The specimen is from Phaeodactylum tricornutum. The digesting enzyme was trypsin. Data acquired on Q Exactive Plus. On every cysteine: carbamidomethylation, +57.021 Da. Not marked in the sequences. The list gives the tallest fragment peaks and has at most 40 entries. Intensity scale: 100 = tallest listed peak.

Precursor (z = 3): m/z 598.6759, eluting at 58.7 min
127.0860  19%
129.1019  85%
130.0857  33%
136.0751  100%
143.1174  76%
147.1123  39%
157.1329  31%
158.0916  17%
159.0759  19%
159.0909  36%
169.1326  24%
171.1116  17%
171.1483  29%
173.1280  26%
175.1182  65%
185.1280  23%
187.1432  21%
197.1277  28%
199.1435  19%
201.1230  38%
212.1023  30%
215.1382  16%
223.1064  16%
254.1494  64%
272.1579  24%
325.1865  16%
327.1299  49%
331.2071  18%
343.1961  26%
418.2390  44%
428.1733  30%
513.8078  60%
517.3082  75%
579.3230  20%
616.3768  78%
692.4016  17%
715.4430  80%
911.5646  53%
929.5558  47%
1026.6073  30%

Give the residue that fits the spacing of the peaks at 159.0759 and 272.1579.
Gap: 113.0820 | Match: leucine or isoleucine (L/I) | Residue mass: 113.0841

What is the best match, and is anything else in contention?
ASLALTPNDPVVVVSGVR
Estimated probability: 99%

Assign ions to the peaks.
internal-LA-CO = 157.1329, y1-NH3 = 158.0916, b2 = 159.0759, internal-PV-CO = 169.1326, internal-VV-CO = 171.1483, internal-SL-CO = 173.1280, y1 = 175.1182, internal-LA = 185.1280, internal-LT-CO = 187.1432, internal-PV = 197.1277, internal-VV = 199.1435, internal-SL = 201.1230, internal-PN = 212.1023, internal-LT = 215.1382, b3-H2O = 254.1494, b3 = 272.1579, b4-H2O = 325.1865, internal-PND = 327.1299, y3 = 331.2071, b4 = 343.1961, y4 = 418.2390, internal-TPND = 428.1733, y5 = 517.3082, y6 = 616.3768, y7 = 715.4430, y9 = 911.5646

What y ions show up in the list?
y1, y3, y4, y5, y6, y7 and y9.

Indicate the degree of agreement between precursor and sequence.
Theory gives m/z 598.6755; the error is then +0.7 ppm.

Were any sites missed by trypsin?
None present.